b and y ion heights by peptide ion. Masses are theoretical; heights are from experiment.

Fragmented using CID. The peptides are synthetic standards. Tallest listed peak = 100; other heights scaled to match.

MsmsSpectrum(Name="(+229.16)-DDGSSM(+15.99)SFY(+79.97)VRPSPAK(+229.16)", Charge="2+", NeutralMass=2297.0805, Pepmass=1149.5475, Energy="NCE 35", mass_to_charge=[345.197,376.276,447.313,460.224,517.246,544.366,604.278,631.398,687.363,691.310,728.450,730.879,804.396,838.345,847.912,877.868,884.552,891.428,919.939,925.377,926.395,961.913,977.453,983.620,1072.445,1226.650,1315.475,1373.718,1414.544,1460.750,1570.645,1607.785,1694.818,1781.849,1838.871,1851.782,1922.819,1953.898], relInt=[20,12,4,100,4,26,7,3,2,8,31,4,2,15,4,2,37,5,75,6,3,4,65,17,26,20,7,6,16,13,10,4,5,3,65,1,8,20], assignment=["b(1)","y(1)","y(2)","b(2)","b(3)","y(3)","b(4)","y(4)","y(9)++","b(5)","y(5)","y(10)++","y(11)++","b(6)","y(12)++","b(13)++","y(6)","y(13)++","y(14)++","b(7)","b(14)++","b(15)++","y(15)++","y(7)","b(8)","y(8)","b(9)","y(9)","b(10)","y(10)","b(11)","y(11)","y(12)","y(13)","y(14)","b(14)","b(15)","y(15)"])

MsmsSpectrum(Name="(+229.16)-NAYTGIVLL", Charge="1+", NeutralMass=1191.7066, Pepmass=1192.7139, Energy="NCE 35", mass_to_charge=[344.254,415.250,578.314,679.361,736.383,849.508,948.535,1061.619], relInt=[2,6,15,13,32,77,100,79], assignment=["y(3)","b(2)","b(3)","b(4)","b(5)","y(8)","b(7)","b(8)"])

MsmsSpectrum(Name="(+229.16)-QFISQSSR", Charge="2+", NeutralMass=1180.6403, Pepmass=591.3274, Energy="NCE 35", mass_to_charge=[175.119,262.151,349.183,358.229,412.717,477.242,505.297,564.274,618.381,677.358,705.413,824.426,833.472,920.504,1007.536], relInt=[10,6,6,76,1,27,75,42,73,42,30,100,37,26,26], assignment=["y(1)","y(2)","y(3)","b(1)","y(7)++","y(4)","b(2)","y(5)","b(3)","y(6)","b(4)","y(7)","b(5)","b(6)","b(7)"])

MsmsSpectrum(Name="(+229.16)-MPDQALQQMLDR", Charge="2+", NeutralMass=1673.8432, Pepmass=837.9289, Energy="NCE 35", mass_to_charge=[361.211,403.230,458.263,487.758,534.270,573.290,609.301,657.827,662.329,701.349,772.386,790.388,885.470,903.472,974.509,1013.529,1102.567,1141.587,1217.594,1272.628,1314.647,1385.712,1500.739], relInt=[48,3,1,1,5,88,1,14,6,14,22,13,14,9,15,12,83,13,3,4,100,3,25], assignment=["b(1)","y(3)","b(2)","y(8)++","y(4)","b(3)","y(10)++","y(11)++","y(5)","b(4)","b(5)","y(6)","b(6)","y(7)","y(8)","b(7)","y(9)","b(8)","y(10)","b(9)","y(11)","b(10)","b(11)"])

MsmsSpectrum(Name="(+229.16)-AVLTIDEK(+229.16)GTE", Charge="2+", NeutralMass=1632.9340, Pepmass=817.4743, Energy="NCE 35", mass_to_charge=[301.207,400.276,510.774,513.360,561.298,614.407,617.840,663.387,664.913,667.374,693.424,727.492,743.948,792.430,842.518,907.457,971.561,1020.541,1121.589,1234.673,1333.741], relInt=[43,57,1,45,2,40,3,42,46,2,16,19,52,90,100,47,23,32,57,42,24], assignment=["b(1)","b(2)","y(7)++","b(3)","y(8)++","b(4)","y(9)++","y(4)","b(8)++","y(10)++","b(9)++","b(5)","b(10)++","y(5)","b(6)","y(6)","b(7)","y(7)","y(8)","y(9)","y(10)"])

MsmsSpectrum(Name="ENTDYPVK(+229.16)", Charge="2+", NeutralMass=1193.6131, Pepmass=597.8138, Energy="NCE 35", mass_to_charge=[368.234,376.276,460.167,475.344,476.271,572.397,623.231,735.460,819.352,850.487,951.535], relInt=[2,13,2,2,1,100,25,10,4,4,3], assignment=["y(4)++","y(1)","b(4)","y(2)","y(6)++","y(3)","b(5)","y(4)","b(7)","y(5)","y(6)"])

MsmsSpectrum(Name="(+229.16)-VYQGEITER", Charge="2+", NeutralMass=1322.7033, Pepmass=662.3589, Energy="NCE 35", mass_to_charge=[304.162,329.239,352.682,405.209,492.302,518.293,620.361,647.336,677.382,704.357,806.425,832.416,919.509,995.479,1020.556,1149.599], relInt=[3,44,1,6,26,68,30,3,10,26,100,22,50,99,21,49], assignment=["y(2)","b(1)","y(6)++","y(3)","b(2)","y(4)","b(3)","y(5)","b(4)","y(6)","b(5)","y(7)","b(6)","y(8)","b(7)","b(8)"])

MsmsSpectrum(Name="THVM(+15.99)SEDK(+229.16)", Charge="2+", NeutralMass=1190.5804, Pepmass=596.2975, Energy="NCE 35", mass_to_charge=[239.114,338.182,376.276,427.710,477.244,485.218,491.303,545.774,572.250,620.345,701.292,707.377,816.319,854.413,953.481], relInt=[81,70,49,1,14,29,30,44,8,23,11,66,22,89,100], assignment=["b(2)","b(3)","y(1)","y(5)++","y(6)++","b(4)","y(2)","y(7)++","b(5)","y(3)","b(6)","y(4)","b(7)","y(5)","y(6)"])

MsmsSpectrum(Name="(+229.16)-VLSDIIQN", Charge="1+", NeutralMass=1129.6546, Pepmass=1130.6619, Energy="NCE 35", mass_to_charge=[329.239,442.323,529.355,644.382,757.466,802.430], relInt=[4,11,8,100,43,3], assignment=["b(1)","b(2)","b(3)","b(4)","b(5)","y(7)"])

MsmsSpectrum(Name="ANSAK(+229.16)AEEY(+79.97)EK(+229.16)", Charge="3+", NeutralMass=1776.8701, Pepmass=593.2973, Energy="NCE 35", mass_to_charge=[186.087,253.163,273.119,344.156,351.211,374.678,376.276,386.729,439.199,451.251,503.720,505.318,515.772,539.239,637.287,701.414,717.868,748.348,753.386,772.451,796.902,853.924,877.391,901.494,1006.433,1030.537,1077.470], relInt=[6,2,9,5,8,15,77,12,40,23,25,74,48,75,31,60,85,100,55,38,40,14,35,34,2,6,20], assignment=["b(2)","y(2)++","b(3)","b(4)","b(5)++","y(3)++","y(1)","b(6)++","y(4)++","b(7)++","y(5)++","y(2)","b(8)++","y(6)++","b(9)++","b(5)","y(7)++","y(3)","y(8)++","b(6)","y(9)++","y(10)++","y(4)","b(7)","y(5)","b(8)","y(6)"])

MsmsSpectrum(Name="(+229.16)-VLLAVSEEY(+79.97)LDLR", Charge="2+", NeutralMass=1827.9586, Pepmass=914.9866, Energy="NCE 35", mass_to_charge=[288.203,329.239,403.230,442.323,516.314,552.734,555.407,602.268,626.444,725.512,750.871,759.344,812.544,888.386,941.587,1017.429,1070.630,1104.461,1203.529,1274.566,1313.659,1387.651,1426.743,1500.734,1541.770,1654.854], relInt=[60,36,6,43,4,1,59,9,78,71,8,23,23,39,20,4,20,78,43,57,14,36,14,48,100,11], assignment=["y(2)","b(1)","y(3)","b(2)","y(4)","y(8)++","b(3)","y(9)++","b(4)","b(5)","y(12)++","y(5)","b(6)","y(6)","b(7)","y(7)","b(8)","y(8)","y(9)","y(10)","b(9)","y(11)","b(10)","y(12)","b(11)","b(12)"])

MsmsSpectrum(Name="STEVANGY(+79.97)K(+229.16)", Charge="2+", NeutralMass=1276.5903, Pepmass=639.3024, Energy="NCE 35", mass_to_charge=[189.087,318.130,376.276,395.689,417.198,431.207,480.741,488.235,545.263,595.786,602.278,619.305,659.299,676.327,790.370,861.407,902.329,960.475,1089.518], relInt=[2,19,56,10,33,11,30,37,25,18,35,39,8,92,100,86,17,11,2], assignment=["b(2)","b(3)","y(1)","y(4)++","b(4)","y(5)++","y(6)++","b(5)","y(7)++","y(8)++","b(6)","y(2)","b(7)","y(3)","y(4)","y(5)","b(8)","y(6)","y(7)"])